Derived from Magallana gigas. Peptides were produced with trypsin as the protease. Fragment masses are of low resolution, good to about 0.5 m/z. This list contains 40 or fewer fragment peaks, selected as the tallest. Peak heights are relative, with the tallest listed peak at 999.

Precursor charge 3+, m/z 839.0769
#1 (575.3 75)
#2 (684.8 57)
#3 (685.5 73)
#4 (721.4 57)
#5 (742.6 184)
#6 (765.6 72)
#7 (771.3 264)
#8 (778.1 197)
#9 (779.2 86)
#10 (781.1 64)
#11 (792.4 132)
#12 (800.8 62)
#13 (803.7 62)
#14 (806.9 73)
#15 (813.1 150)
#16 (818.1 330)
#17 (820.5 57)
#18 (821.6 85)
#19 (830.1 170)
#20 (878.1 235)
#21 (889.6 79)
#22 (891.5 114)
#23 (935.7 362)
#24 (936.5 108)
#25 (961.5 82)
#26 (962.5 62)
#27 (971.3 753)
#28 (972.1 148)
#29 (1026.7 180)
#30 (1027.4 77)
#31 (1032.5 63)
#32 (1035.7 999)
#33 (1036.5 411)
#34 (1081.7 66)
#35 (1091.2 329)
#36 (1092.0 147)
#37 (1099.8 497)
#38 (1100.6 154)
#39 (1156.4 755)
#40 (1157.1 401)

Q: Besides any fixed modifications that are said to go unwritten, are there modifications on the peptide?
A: Reportable modification: yes; oxidation on M2.

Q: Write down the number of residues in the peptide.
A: The peptide is 23 residues long.

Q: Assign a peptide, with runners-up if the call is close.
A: GM[Oxidation]LQEADSLADLHNLVADNLMTK - firm, 99%

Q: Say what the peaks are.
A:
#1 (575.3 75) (b5)
#2 (684.8 57) (unknown)
#3 (685.5 73) (unknown)
#4 (721.4 57) (y6)
#5 (742.6 184) (y13²⁺)
#6 (765.6 72) (unknown)
#7 (771.3 264) (y21³⁺)
#8 (778.1 197) (y14²⁺)
#9 (779.2 86) (unknown)
#10 (781.1 64) (unknown)
#11 (792.4 132) (y7)
#12 (800.8 62) (unknown)
#13 (803.7 62) (unknown)
#14 (806.9 73) (unknown)
#15 (813.1 150) (b15²⁺)
#16 (818.1 330) (unknown)
#17 (820.5 57) (unknown)
#18 (821.6 85) (unknown)
#19 (830.1 170) (unknown)
#20 (878.1 235) (y16²⁺)
#21 (889.6 79) (unknown)
#22 (891.5 114) (y8)
#23 (935.7 362) (y17²⁺)
#24 (936.5 108) (unknown)
#25 (961.5 82) (b9)
#26 (962.5 62) (b9 M+1)
#27 (971.3 753) (y18²⁺)
#28 (972.1 148) (unknown)
#29 (1026.7 180) (y19-H2O²⁺)
#30 (1027.4 77) (unknown)
#31 (1032.5 63) (b10)
#32 (1035.7 999) (y19²⁺)
#33 (1036.5 411) (unknown)
#34 (1081.7 66) (unknown)
#35 (1091.2 329) (unknown)
#36 (1092.0 147) (unknown)
#37 (1099.8 497) (y20²⁺)
#38 (1100.6 154) (unknown)
#39 (1156.4 755) (y21²⁺)
#40 (1157.1 401) (unknown)

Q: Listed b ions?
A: b5, b9, b10 and b15.